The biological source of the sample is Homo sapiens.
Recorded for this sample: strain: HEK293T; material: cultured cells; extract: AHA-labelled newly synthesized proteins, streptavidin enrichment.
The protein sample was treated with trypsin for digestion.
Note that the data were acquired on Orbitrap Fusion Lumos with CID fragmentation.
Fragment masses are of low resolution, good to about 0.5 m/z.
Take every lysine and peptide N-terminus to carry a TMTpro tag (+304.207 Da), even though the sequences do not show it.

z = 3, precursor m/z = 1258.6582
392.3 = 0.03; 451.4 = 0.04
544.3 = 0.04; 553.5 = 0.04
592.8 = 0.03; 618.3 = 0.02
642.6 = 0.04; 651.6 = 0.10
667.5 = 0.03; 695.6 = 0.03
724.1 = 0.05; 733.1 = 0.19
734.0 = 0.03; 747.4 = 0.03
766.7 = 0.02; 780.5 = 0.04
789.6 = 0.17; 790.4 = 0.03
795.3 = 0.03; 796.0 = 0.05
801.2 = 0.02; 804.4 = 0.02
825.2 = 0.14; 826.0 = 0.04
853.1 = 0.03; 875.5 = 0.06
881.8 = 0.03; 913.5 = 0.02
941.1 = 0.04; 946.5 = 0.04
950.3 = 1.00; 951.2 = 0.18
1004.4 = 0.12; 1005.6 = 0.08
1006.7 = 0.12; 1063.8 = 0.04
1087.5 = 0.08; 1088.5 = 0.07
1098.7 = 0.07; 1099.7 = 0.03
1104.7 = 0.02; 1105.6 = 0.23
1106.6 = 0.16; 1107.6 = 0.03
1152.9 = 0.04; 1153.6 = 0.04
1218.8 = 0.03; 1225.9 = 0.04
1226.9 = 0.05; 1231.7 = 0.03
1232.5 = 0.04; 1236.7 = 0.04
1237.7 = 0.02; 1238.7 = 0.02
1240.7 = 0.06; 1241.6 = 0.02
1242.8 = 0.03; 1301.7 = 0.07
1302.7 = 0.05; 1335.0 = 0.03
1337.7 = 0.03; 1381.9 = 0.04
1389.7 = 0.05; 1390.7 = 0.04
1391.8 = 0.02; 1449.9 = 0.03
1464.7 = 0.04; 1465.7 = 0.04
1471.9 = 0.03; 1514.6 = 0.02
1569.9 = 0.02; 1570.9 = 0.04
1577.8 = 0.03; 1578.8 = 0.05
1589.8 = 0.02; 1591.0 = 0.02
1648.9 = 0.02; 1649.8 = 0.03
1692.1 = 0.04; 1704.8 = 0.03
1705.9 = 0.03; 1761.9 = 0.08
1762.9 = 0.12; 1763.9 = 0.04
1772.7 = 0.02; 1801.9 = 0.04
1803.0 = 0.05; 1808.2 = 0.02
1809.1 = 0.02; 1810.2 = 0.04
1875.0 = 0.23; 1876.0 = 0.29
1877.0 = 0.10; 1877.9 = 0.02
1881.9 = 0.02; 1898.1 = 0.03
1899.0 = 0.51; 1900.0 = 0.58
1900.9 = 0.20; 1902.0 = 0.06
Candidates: {"SPEEGAETPVYLALLPPDAEGPHGQFVSEK as its M+1 isotope": "80%", "SPEEGAETPVYLALLPPDAEGPHGQ(deam)FVSEK": "5%"}
The 1 Da shift has two readings: isotope or deamidation.
Source protein: Carbonyl reductase [NADPH] 1 (CBR1, P16152)
Protein positions: 243-272
Taxon: Homo sapiens
Observed mass: 3772.953 Da (M+1 peak)
Labelled peaks for the first candidate:
| m/z | ion |
|---|---|
| 392.3 | b_1 |
| 451.4 | y_1 |
| 618.3 | b_3 |
| 651.6 | b_10^2 |
| 667.5 | y_3 |
| 733.1 | y_18^3 or b_11^2 |
| 747.4 | b_4 |
| 789.6 | b_12^2 |
| 804.4 | b_5 |
| 825.2 | y_20^3 or b_13^2 |
| 875.5 | b_6 |
| 913.5 | y_5 |
| 950.3 | y_15^2 |
| 1004.4 | b_7 |
| 1005.6 | b_7 isotope |
| 1006.7 | y_16^2 |
| 1087.5 | b_8-H2O |
| 1088.5 | b_8-H2O isotope |
| 1105.6 | b_8 |
| 1106.6 | b_8 isotope |
| 1236.7 | y_20^2 |
| 1301.7 | b_10 |
| 1302.7 | b_10 isotope |
| 1389.7 | y_10 |
| 1390.7 | y_10 isotope |
| 1449.9 | y_24^2 |
| 1464.7 | b_11 |
| 1465.7 | b_11 isotope |
| 1577.8 | b_12 |
| 1589.8 | y_12 |
| 1591.0 | y_12 isotope |
| 1648.9 | b_13 |
| 1704.8 | y_13 |
| 1705.9 | y_13 isotope |
| 1761.9 | b_14 |
| 1801.9 | y_14 |
| 1803.0 | y_14 isotope |
| 1875.0 | b_15 |
| 1876.0 | b_15 isotope |
| 1899.0 | y_15 |
| 1900.0 | y_15 isotope |